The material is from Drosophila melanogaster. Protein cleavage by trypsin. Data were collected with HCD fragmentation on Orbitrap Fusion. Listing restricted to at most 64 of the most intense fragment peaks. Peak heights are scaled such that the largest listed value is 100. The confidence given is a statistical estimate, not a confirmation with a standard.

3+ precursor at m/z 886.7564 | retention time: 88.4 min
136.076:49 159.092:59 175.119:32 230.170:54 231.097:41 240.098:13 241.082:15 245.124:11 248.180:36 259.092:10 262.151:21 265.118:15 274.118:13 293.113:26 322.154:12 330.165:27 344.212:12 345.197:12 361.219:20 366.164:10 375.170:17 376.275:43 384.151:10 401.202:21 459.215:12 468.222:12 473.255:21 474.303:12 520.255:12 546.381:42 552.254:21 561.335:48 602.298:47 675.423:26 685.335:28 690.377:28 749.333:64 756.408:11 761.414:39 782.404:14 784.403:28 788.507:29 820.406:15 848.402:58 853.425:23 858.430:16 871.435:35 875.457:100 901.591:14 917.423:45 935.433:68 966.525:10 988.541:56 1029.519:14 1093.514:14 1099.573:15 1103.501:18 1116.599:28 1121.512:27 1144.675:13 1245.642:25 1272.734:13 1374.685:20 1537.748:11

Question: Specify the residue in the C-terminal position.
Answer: That is arginine (R).

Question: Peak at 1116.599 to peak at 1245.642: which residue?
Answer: Observed 129.043, residue mass 129.043, matched to glutamate (E).

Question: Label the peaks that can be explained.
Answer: y1 at 175.119; y2 at 262.151; y3 at 361.219; y4 at 474.303; y5 at 561.335; y6 at 690.377; y7 at 761.414; y8 at 875.457; y9 at 988.541; y10 at 1116.599; y11 at 1245.642; y12 at 1374.685; y13 at 1537.748; y18++ at 1093.514; b1 at 344.212; b2 at 473.255; b3 at 602.298; b4 at 749.333; b5 at 848.402; b6 at 935.433; b7 at 1121.512; y2-NH3 at 245.124; y8-NH3 at 858.430; y10-NH3 at 1099.573; b4-CH4SO at 685.335; b5-CH4SO at 784.403; b6-CH4SO at 871.435; b6-H2O at 917.423; b7-H2O at 1103.501; a5 at 820.406; EE-CO internal at 231.097; EE-H2O internal at 241.082; EE internal at 259.092; YE-CO internal at 265.118; SW internal at 274.118; YE internal at 293.113; ESI internal at 330.165; AESI internal at 401.202; imm Y at 136.076; imm W at 159.092; cleaved tag at 230.170

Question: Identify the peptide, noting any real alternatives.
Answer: [TMT6plex]-NEEM[Oxidation]VSWYEEQINAESIVSR
Certainty: 99%
Not ruled out: none in contention

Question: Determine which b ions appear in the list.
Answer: b1, b2, b3, b4, b5, b6 and b7.

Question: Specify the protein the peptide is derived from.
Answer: Acetyl-CoA carboxylase, isoform A (Acc, A1Z784), residues 2400 to 2419.

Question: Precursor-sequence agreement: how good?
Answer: m/z (calc) = 886.7567; error = -0.3 ppm.

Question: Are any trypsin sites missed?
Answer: Missed cleavages: none.